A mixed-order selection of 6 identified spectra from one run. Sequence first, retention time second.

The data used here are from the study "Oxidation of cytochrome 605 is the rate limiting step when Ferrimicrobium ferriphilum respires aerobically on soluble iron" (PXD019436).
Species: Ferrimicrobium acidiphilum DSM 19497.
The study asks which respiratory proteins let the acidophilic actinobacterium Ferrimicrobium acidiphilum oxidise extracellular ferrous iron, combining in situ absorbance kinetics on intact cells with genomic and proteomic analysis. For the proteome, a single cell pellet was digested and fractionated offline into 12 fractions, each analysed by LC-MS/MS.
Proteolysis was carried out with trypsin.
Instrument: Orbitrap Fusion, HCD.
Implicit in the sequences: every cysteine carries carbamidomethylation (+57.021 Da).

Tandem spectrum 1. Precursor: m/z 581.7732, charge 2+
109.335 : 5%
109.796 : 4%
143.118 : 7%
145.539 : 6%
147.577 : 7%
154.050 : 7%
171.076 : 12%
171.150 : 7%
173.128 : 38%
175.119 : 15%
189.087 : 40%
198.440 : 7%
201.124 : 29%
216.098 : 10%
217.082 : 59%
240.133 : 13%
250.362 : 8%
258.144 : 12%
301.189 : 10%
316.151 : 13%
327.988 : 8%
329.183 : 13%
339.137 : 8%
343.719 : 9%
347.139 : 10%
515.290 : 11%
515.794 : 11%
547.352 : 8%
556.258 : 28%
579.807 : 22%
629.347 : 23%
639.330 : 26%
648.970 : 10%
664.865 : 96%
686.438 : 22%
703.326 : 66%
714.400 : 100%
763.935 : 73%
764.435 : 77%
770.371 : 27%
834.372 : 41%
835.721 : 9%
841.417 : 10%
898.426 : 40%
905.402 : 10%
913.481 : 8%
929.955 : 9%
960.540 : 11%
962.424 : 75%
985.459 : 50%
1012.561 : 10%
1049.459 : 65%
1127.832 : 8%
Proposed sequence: ISGAMFSM(ox)FR - 0.99
Interpreted peaks:
109.335 : 5% (?)
109.796 : 4% (?)
143.118 : 7% (?)
145.539 : 6% (?)
147.577 : 7% (?)
154.050 : 7% (?)
171.076 : 12% (?)
171.150 : 7% (?)
173.128 : 38% (a2)
175.119 : 15% (y1)
189.087 : 40% (?)
198.440 : 7% (?)
201.124 : 29% (b2)
216.098 : 10% (int(SGA))
217.082 : 59% (?)
240.133 : 13% (b3-H2O)
250.362 : 8% (?)
258.144 : 12% (b3)
301.189 : 10% (a4)
316.151 : 13% (?)
327.988 : 8% (?)
329.183 : 13% (b4)
339.137 : 8% (?)
343.719 : 9% (?)
347.139 : 10% (int(SGAM))
515.290 : 11% (?)
515.794 : 11% (?)
547.352 : 8% (?)
556.258 : 28% (y4)
579.807 : 22% (?)
629.347 : 23% (?)
639.330 : 26% (y5-CH4SO)
648.970 : 10% (?)
664.865 : 96% (?)
686.438 : 22% (?)
703.326 : 66% (y5)
714.400 : 100% (?)
763.935 : 73% (?)
764.435 : 77% (?)
770.371 : 27% (y6-CH4SO)
834.372 : 41% (y6)
835.721 : 9% (?)
841.417 : 10% (?)
898.426 : 40% (y8-CH4SO)
905.402 : 10% (y7)
913.481 : 8% (?)
929.955 : 9% (?)
960.540 : 11% (?)
962.424 : 75% (y8)
985.459 : 50% (y9-CH4SO)
1012.561 : 10% (?)
1049.459 : 65% (y9)
1127.832 : 8% (?)
Eluted at 33.7 min

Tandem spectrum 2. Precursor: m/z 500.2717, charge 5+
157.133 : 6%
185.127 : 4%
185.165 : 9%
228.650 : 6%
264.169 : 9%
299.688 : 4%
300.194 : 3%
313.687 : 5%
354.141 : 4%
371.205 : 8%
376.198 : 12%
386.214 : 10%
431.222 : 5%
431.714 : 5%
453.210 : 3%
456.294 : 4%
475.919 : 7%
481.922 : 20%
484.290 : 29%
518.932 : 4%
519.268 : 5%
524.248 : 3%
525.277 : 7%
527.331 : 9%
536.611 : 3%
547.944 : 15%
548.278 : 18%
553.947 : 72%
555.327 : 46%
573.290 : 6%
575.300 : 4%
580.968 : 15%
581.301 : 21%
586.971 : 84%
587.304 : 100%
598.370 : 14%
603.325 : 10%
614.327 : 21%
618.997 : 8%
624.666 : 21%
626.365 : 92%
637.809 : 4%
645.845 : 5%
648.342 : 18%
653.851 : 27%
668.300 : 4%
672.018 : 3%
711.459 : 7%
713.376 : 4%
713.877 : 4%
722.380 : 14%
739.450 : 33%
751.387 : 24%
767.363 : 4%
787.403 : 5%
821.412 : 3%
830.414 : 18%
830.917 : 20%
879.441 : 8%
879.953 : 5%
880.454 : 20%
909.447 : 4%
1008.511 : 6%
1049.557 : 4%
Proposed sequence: VRDLAALVSEHTGVGIQHLDNPR - 0.99
Interpreted peaks:
157.133 : 6% (int(LA-CO))
185.127 : 4% (int(LA))
185.165 : 9% (?)
228.650 : 6% (?)
264.169 : 9% (?)
299.688 : 4% (?)
300.194 : 3% (int(LVS))
313.687 : 5% (b6++)
354.141 : 4% (int(SEH))
371.205 : 8% (b3)
376.198 : 12% (y6++)
386.214 : 10% (y3)
431.222 : 5% (y7-H2O++)
431.714 : 5% (y7-NH3++)
453.210 : 3% (int(VSEH))
456.294 : 4% (a4)
475.919 : 7% (?)
481.922 : 20% (y13+++)
484.290 : 29% (b4)
518.932 : 4% (?)
519.268 : 5% (?)
524.248 : 3% (?)
525.277 : 7% (y9++)
527.331 : 9% (a5)
536.611 : 3% (?)
547.944 : 15% (?)
548.278 : 18% (?)
553.947 : 72% (y15+++)
555.327 : 46% (b5)
573.290 : 6% (?)
575.300 : 4% (?)
580.968 : 15% (?)
581.301 : 21% (?)
586.971 : 84% (y16+++)
587.304 : 100% (y16+++ isotope)
598.370 : 14% (a6)
603.325 : 10% (y11++)
614.327 : 21% (y5)
618.997 : 8% (?)
624.666 : 21% (y17+++)
626.365 : 92% (b6)
637.809 : 4% (?)
645.845 : 5% (?)
648.342 : 18% (y18+++)
653.851 : 27% (y12++)
668.300 : 4% (?)
672.018 : 3% (y19+++)
711.459 : 7% (?)
713.376 : 4% (y13-H2O++)
713.877 : 4% (y13-H2O++ isotope)
722.380 : 14% (y13++)
739.450 : 33% (b7)
751.387 : 24% (y6)
767.363 : 4% (?)
787.403 : 5% (?)
821.412 : 3% (y15-H2O++)
830.414 : 18% (y15++)
830.917 : 20% (y15++ isotope)
879.441 : 8% (y7)
879.953 : 5% (y16++)
880.454 : 20% (?)
909.447 : 4% (?)
1008.511 : 6% (?)
1049.557 : 4% (y9)
Eluted at 36.2 min

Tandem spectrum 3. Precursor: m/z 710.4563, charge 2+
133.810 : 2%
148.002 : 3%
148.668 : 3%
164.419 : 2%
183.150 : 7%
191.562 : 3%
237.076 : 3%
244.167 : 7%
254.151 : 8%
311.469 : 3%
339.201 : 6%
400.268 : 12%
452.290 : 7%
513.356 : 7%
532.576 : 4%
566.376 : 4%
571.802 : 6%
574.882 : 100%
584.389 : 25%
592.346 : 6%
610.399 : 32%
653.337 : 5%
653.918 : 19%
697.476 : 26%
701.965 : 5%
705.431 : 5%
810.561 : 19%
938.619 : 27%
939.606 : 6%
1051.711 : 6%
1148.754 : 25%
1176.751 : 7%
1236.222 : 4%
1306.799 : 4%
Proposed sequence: ISAPIQLIAIRPK - 0.99
Interpreted peaks:
133.810 : 2% (?)
148.002 : 3% (?)
148.668 : 3% (?)
164.419 : 2% (?)
183.150 : 7% (?)
191.562 : 3% (?)
237.076 : 3% (?)
244.167 : 7% (y2)
254.151 : 8% (b3-H2O)
311.469 : 3% (?)
339.201 : 6% (int(PIQ))
400.268 : 12% (y3)
452.290 : 7% (int(PIQL))
513.356 : 7% (y4)
532.576 : 4% (?)
566.376 : 4% (?)
571.802 : 6% (?)
574.882 : 100% (y10++)
584.389 : 25% (y5)
592.346 : 6% (b6-H2O)
610.399 : 32% (y11++)
653.337 : 5% (?)
653.918 : 19% (y12++)
697.476 : 26% (y6)
701.965 : 5% (?)
705.431 : 5% (b7-H2O)
810.561 : 19% (y7)
938.619 : 27% (y8)
939.606 : 6% (?)
1051.711 : 6% (y9)
1148.754 : 25% (y10)
1176.751 : 7% (b11)
1236.222 : 4% (?)
1306.799 : 4% (?)
Eluted at 35.5 min

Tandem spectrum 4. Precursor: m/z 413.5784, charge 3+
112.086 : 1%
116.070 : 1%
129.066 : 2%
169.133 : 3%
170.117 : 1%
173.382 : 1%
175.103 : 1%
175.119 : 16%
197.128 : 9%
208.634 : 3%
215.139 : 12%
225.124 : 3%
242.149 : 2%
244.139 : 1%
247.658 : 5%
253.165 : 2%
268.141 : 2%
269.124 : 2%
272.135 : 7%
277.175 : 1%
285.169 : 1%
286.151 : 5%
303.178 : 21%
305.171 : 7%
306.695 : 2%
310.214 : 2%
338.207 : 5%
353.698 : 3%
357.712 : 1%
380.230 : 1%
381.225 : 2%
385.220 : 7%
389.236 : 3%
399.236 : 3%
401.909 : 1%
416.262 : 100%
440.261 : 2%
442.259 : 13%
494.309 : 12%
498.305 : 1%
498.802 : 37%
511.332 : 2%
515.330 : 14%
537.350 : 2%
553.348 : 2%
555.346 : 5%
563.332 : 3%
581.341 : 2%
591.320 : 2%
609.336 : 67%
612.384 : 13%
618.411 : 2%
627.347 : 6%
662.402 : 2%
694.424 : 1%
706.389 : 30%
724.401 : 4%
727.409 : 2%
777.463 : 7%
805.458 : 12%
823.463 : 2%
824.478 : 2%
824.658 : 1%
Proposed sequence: EILRDPVIQR - 0.99
Interpreted peaks:
112.086 : 1% (immonium R-NH3)
116.070 : 1% (?)
129.066 : 2% (?)
169.133 : 3% (int(PV-CO))
170.117 : 1% (?)
173.382 : 1% (?)
175.103 : 1% (?)
175.119 : 16% (y1)
197.128 : 9% (int(PV))
208.634 : 3% (y3++)
215.139 : 12% (a2)
225.124 : 3% (b2-H2O)
242.149 : 2% (int(IQ))
244.139 : 1% (int(RD-CO))
247.658 : 5% (b4-H2O++)
253.165 : 2% (?)
268.141 : 2% (?)
269.124 : 2% (?)
272.135 : 7% (int(RD))
277.175 : 1% (?)
285.169 : 1% (y2-H2O)
286.151 : 5% (y2-NH3)
303.178 : 21% (y2)
305.171 : 7% (b5-H2O++)
306.695 : 2% (y5++)
310.214 : 2% (int(PVI))
338.207 : 5% (b3-H2O)
353.698 : 3% (b6-H2O++)
357.712 : 1% (?)
380.230 : 1% (?)
381.225 : 2% (?)
385.220 : 7% (int(LRD))
389.236 : 3% (?)
399.236 : 3% (y3-NH3)
401.909 : 1% (?)
416.262 : 100% (y3)
440.261 : 2% (?)
442.259 : 13% (y7++)
494.309 : 12% (b4-H2O)
498.305 : 1% (y4-NH3)
498.802 : 37% (y8++)
511.332 : 2% (?)
515.330 : 14% (y4)
537.350 : 2% (?)
553.348 : 2% (?)
555.346 : 5% (y9++)
563.332 : 3% (?)
581.341 : 2% (?)
591.320 : 2% (?)
609.336 : 67% (b5-H2O)
612.384 : 13% (y5)
618.411 : 2% (?)
627.347 : 6% (b5)
662.402 : 2% (?)
694.424 : 1% (?)
706.389 : 30% (b6-H2O)
724.401 : 4% (b6)
727.409 : 2% (y6)
777.463 : 7% (?)
805.458 : 12% (b7-H2O)
823.463 : 2% (b7)
824.478 : 2% (?)
824.658 : 1% (?)
Eluted at 25.2 min

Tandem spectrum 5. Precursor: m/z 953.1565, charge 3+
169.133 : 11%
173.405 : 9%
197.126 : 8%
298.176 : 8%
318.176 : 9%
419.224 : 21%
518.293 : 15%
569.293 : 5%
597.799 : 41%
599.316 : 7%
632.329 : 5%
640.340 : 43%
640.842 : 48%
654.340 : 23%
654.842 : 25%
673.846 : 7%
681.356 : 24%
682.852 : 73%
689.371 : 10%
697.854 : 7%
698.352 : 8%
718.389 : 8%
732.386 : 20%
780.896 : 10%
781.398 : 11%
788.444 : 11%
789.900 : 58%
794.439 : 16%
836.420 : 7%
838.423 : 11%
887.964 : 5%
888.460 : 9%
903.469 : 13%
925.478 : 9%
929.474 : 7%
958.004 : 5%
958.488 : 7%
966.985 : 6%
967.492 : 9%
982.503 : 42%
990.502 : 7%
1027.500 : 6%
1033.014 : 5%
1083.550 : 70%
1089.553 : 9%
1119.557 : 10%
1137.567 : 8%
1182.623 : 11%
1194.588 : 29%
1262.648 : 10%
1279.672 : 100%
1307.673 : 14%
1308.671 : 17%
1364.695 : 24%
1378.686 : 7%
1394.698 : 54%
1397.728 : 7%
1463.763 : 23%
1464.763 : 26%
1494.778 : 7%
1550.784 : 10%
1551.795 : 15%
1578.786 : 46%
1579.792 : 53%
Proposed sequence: VTHTLHVDSFGLGVDPVTGMLYVTNGK - 0.99
Interpreted peaks:
169.133 : 11% (int(PV-CO))
173.405 : 9% (?)
197.126 : 8% (int(PV))
298.176 : 8% (int(PVT))
318.176 : 9% (y3)
419.224 : 21% (y4)
518.293 : 15% (y5)
569.293 : 5% (b10++)
597.799 : 41% (b11++)
599.316 : 7% (?)
632.329 : 5% (?)
640.340 : 43% (y12++)
640.842 : 48% (y12++ isotope)
654.340 : 23% (b12++)
654.842 : 25% (b12++ isotope)
673.846 : 7% (b13-H2O++)
681.356 : 24% (y6)
682.852 : 73% (b13++)
689.371 : 10% (b6)
697.854 : 7% (y13++)
698.352 : 8% (y13++ isotope)
718.389 : 8% (?)
732.386 : 20% (b14++)
780.896 : 10% (b15-H2O++)
781.398 : 11% (b15-H2O++ isotope)
788.444 : 11% (b7)
789.900 : 58% (b15++)
794.439 : 16% (y7)
836.420 : 7% (?)
838.423 : 11% (b16++)
887.964 : 5% (b17++)
888.460 : 9% (b17++ isotope)
903.469 : 13% (b8)
925.478 : 9% (y8)
929.474 : 7% (b18-H2O++)
958.004 : 5% (?)
958.488 : 7% (?)
966.985 : 6% (b19++)
967.492 : 9% (b19++ isotope)
982.503 : 42% (y9)
990.502 : 7% (b9)
1027.500 : 6% (?)
1033.014 : 5% (?)
1083.550 : 70% (y10)
1089.553 : 9% (?)
1119.557 : 10% (b10-H2O)
1137.567 : 8% (b10)
1182.623 : 11% (y11)
1194.588 : 29% (b11)
1262.648 : 10% (y12-NH3)
1279.672 : 100% (y12)
1307.673 : 14% (b12)
1308.671 : 17% (b12 isotope)
1364.695 : 24% (b13)
1378.686 : 7% (?)
1394.698 : 54% (y13)
1397.728 : 7% (?)
1463.763 : 23% (b14)
1464.763 : 26% (b14 isotope)
1494.778 : 7% (?)
1550.784 : 10% (y15)
1551.795 : 15% (y15 isotope)
1578.786 : 46% (b15)
1579.792 : 53% (b15 isotope)
Eluted at 41.0 min

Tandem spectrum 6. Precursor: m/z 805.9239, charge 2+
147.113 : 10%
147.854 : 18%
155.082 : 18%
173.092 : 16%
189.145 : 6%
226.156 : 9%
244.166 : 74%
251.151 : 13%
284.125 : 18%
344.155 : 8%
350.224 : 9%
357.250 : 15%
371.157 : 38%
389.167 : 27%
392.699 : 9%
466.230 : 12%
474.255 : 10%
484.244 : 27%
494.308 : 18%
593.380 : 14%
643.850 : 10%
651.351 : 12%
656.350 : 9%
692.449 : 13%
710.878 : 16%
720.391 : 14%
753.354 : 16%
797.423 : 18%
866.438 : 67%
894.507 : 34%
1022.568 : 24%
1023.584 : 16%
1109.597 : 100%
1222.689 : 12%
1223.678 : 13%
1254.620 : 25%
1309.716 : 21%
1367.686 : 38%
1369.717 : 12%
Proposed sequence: ATESISQSDVVHIPK - 0.99
Interpreted peaks:
147.113 : 10% (y1)
147.854 : 18% (?)
155.082 : 18% (b2-H2O)
173.092 : 16% (b2)
189.145 : 6% (?)
226.156 : 9% (y2-H2O)
244.166 : 74% (y2)
251.151 : 13% (int(HI))
284.125 : 18% (b3-H2O)
344.155 : 8% (?)
350.224 : 9% (?)
357.250 : 15% (y3)
371.157 : 38% (b4-H2O)
389.167 : 27% (b4)
392.699 : 9% (?)
466.230 : 12% (?)
474.255 : 10% (?)
484.244 : 27% (b5-H2O)
494.308 : 18% (y4)
593.380 : 14% (y5)
643.850 : 10% (?)
651.351 : 12% (?)
656.350 : 9% (?)
692.449 : 13% (y6)
710.878 : 16% (y13-H2O++)
720.391 : 14% (?)
753.354 : 16% (?)
797.423 : 18% (?)
866.438 : 67% (?)
894.507 : 34% (y8)
1022.568 : 24% (y9)
1023.584 : 16% (?)
1109.597 : 100% (y10)
1222.689 : 12% (y11)
1223.678 : 13% (?)
1254.620 : 25% (?)
1309.716 : 21% (y12)
1367.686 : 38% (b13)
1369.717 : 12% (?)
Eluted at 26.4 min